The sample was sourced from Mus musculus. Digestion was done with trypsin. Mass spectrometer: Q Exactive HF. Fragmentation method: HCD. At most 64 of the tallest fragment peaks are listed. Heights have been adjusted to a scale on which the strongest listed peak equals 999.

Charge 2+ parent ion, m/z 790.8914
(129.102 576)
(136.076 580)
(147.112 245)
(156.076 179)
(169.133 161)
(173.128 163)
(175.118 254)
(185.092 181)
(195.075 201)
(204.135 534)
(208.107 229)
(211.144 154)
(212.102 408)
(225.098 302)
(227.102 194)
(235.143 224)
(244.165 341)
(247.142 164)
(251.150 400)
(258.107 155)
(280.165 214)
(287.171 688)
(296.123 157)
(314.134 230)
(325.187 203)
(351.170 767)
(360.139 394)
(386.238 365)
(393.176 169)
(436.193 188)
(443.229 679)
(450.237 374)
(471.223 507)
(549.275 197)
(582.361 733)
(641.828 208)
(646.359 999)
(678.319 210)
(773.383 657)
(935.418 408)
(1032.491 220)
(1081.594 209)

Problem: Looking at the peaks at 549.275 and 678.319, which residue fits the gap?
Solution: The residue matching the gap of 129.044 is glutamate (E), residue mass 129.043.

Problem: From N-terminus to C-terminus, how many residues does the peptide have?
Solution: Residue count: 15.

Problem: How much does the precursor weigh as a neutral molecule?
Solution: 1579.768 Da, i.e. (m/z − 1.00728) × 2.

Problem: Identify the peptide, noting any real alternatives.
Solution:
- NPSHLEAADPVVM[Oxidation]GK 0.99

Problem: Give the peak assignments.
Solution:
646.359  y6
351.170  y3
582.361  y6-CH4SO
287.171  y3-CH4SO
443.229  y9-H2O^2
129.102  y1-H2O
204.135  y2
212.102  b2
935.418  b9
450.237  y4
386.238  y4-CH4SO
147.112  y1
678.319  b6
1081.594  y11-CH4SO
641.828  y12^2
195.075  b2-NH3
549.275  b5
436.193  b4
258.107  int AAD

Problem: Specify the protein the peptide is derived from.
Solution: 2-oxoglutarate dehydrogenase complex component E1 (Ogdh, Q60597), residues 373 to 387.

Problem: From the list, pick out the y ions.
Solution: y1, y2, y3, y4, y6 and y12.

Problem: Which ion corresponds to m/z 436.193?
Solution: The peak at m/z 436.193 is the ion b4, which here means the first 4 residues (NPSH), charge 1+.

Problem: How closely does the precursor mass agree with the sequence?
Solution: Taking 790.8905 as the calculated m/z, the error equals +1.1 ppm.